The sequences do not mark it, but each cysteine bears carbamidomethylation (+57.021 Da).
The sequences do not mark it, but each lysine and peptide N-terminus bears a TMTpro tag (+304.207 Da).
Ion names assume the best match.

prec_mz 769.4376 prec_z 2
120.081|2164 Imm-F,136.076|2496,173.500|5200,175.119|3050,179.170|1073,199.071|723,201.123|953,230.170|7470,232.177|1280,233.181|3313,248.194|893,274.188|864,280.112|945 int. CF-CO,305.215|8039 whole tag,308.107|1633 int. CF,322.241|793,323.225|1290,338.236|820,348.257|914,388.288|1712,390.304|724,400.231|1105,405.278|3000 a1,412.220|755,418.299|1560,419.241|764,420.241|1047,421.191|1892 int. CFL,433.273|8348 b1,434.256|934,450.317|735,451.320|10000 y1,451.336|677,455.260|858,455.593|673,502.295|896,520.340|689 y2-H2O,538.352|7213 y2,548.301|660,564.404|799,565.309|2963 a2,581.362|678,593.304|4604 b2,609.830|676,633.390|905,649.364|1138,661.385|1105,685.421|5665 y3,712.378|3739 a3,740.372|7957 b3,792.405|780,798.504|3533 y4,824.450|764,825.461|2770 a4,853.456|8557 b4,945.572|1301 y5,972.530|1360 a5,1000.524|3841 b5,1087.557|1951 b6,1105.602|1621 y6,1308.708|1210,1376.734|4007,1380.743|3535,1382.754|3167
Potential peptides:
1. QCFLFSK, probability 0.99
Modified residues: only the fixed ones; Formula: C59[13C]14H114N12[15N]4O17S; Theoretical neutral mass: 1536.8620 Da; Share of listed intensity explained: 60%; Bonds covered: 6 of 6; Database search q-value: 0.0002; Protein: Ras-specific guanine nucleotide-releasing factor 1 (Rasgrf1, P28818); Location: 491-497; Neutral mass: 1536.861 Da

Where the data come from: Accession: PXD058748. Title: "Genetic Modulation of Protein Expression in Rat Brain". The analysed material came from Rattus norvegicus. Conditions of this sample: material: whole brain. Proteolysis was carried out with trypsin. Instrument: Orbitrap Fusion (fragmentation by HCD).